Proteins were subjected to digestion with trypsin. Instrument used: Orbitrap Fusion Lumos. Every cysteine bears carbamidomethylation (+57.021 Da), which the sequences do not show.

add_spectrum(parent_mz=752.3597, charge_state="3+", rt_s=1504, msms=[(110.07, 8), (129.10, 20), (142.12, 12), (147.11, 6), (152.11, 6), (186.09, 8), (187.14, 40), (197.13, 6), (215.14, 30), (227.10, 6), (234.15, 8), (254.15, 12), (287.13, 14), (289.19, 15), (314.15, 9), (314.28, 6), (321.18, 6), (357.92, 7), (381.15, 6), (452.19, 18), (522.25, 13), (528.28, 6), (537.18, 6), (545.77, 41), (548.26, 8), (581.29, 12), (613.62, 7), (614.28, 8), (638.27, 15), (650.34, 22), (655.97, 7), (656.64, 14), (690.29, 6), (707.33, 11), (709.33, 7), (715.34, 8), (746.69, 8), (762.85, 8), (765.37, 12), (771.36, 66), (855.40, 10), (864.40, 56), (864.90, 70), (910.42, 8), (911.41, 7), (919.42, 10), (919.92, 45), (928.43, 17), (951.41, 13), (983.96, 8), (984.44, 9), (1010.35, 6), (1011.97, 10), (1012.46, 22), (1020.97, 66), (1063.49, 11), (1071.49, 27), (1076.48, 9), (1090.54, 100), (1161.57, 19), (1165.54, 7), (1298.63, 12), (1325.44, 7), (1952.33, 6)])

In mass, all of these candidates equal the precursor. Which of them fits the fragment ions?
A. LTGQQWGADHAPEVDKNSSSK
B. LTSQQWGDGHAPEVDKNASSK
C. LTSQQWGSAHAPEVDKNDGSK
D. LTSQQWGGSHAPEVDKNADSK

(A)
Ion matches (b and y): 20 for A, 6 for B, 5 for C and 5 for D.

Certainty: high
Identified fragments:
m/z 110.07: Imm-H
m/z 129.10: y(1)-H2O
m/z 147.11: y(1)
m/z 186.09: int(GQ)
m/z 187.14: a(2)
m/z 197.13: b(2)-H2O
m/z 215.14: b(2)
m/z 227.10: int(PE)
m/z 234.15: y(2)
m/z 254.15: b(3)-H2O
m/z 287.13: int(TGQ)
m/z 314.15: int(GQQ)
m/z 321.18: y(3)
m/z 381.15: int(GADH)
m/z 522.25: y(5)
m/z 528.28: b(5)
m/z 545.77: y(10)++
m/z 581.29: y(11)++
m/z 650.34: y(6)
m/z 707.33: y(13)++
m/z 746.69: p-NH3+++
m/z 762.85: y(15)-NH3++
m/z 765.37: y(7)
m/z 771.36: y(15)++
m/z 855.40: y(16)-H2O++
m/z 864.40: y(16)++
m/z 864.90: y(16)++ 13C
m/z 919.42: y(17)-H2O++
m/z 919.92: y(17)-NH3++
m/z 928.43: y(17)++
m/z 1011.97: y(19)-H2O++
m/z 1012.46: y(19)-NH3++
m/z 1020.97: y(19)++
m/z 1071.49: y(20)++
m/z 1076.48: b(10)-H2O
m/z 1090.54: y(10)
m/z 1161.57: y(11)
m/z 1165.54: b(11)
m/z 1298.63: y(12)